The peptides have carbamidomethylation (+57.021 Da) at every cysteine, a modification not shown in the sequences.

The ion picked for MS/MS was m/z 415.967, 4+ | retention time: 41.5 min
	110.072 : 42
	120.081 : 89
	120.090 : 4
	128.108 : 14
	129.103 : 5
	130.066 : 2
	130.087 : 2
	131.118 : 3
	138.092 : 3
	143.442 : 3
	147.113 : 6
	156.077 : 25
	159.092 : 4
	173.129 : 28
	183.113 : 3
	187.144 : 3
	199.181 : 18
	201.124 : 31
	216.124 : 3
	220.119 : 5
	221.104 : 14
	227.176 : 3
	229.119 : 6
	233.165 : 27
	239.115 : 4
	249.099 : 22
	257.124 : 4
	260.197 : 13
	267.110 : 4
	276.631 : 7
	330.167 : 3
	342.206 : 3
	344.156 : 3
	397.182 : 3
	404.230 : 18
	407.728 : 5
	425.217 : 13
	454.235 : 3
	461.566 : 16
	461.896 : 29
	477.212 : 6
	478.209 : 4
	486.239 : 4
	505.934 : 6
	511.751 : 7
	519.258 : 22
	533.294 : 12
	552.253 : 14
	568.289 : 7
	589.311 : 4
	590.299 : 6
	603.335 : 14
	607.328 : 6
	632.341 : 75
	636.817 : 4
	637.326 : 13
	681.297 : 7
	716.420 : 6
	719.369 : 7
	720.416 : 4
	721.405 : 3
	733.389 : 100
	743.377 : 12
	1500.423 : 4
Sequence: FIQHLDLIEHASTH, probability 0.99
Calculated mass: 1659.8369 Da; Share of listed intensity explained: 30%; Source protein: Zinc finger and SCAN domain-containing protein 26 (ZSCAN26, Q16670); Protein positions: 240-253; Taxon: Homo sapiens; Stretches of unproven order: F1-Q3, H10-A11
Annotated peaks: 110.072: immonium H | 120.081: immonium F | 156.077: y1 | 233.165: a2 | 239.115: y2-H2O | 257.124: y2 | 276.631: y5^2+ | 342.206: internal-LDL | 344.156: y3 | 397.182: y4-H2O | 454.235: y8^2+ | 511.751: y9^2+ | 552.253: y5 | 568.289: y10^2+ | 636.817: y11^2+ | 681.297: y6

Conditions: Taxon: Homo sapiens. Fragmentation used: HCD.